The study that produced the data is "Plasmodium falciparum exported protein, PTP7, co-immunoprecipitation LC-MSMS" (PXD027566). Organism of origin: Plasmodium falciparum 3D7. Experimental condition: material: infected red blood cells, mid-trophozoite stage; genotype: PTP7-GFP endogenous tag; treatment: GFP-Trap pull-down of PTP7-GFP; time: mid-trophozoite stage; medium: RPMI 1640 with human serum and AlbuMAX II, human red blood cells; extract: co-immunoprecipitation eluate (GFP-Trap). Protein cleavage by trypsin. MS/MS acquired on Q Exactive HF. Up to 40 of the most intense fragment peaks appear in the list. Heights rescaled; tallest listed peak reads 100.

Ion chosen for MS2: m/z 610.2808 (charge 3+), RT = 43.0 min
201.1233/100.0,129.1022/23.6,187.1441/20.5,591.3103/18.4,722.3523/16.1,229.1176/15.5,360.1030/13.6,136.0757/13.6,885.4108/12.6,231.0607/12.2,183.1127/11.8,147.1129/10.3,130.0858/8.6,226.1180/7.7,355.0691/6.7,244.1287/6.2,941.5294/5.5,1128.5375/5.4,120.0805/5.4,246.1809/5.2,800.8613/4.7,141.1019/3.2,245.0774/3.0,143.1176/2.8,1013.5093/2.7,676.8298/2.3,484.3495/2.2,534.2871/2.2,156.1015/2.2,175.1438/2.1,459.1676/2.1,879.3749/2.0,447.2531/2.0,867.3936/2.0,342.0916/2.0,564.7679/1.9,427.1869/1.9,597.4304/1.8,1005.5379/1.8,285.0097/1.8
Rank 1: DLDDELDKYMGSSNVK
Probability correct: 99%
PTMs: none
Molecular formula: C76H121N19O31S
Monoisotopic mass: 1827.8197 Da
Explained intensity: 78%
Bond coverage: 11 of 15
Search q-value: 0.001
Taxon: Plasmodium falciparum
Measured neutral mass: 1827.821 Da
Interpreted peaks:
129.1022  y(1)-H2O
130.0858  y(1)-NH3
136.0757  immonium Y
147.1129  y(1)
201.1233  a(2)
229.1176  b(2)
231.0607  internal DD
244.1287  internal DK
245.0774  internal DE
246.1809  y(2)
342.0916  internal DDE-H2O
360.1030  internal DDE
447.2531  y(4)
459.1676  b(4)
534.2871  y(5)
564.7679  y(10)²⁺
591.3103  y(6)
676.8298  y(12)-H2O²⁺
722.3523  y(7)
800.8613  y(14)²⁺
867.3936  y(8)-H2O
885.4108  y(8)
1013.5093  y(9)
1128.5375  y(10)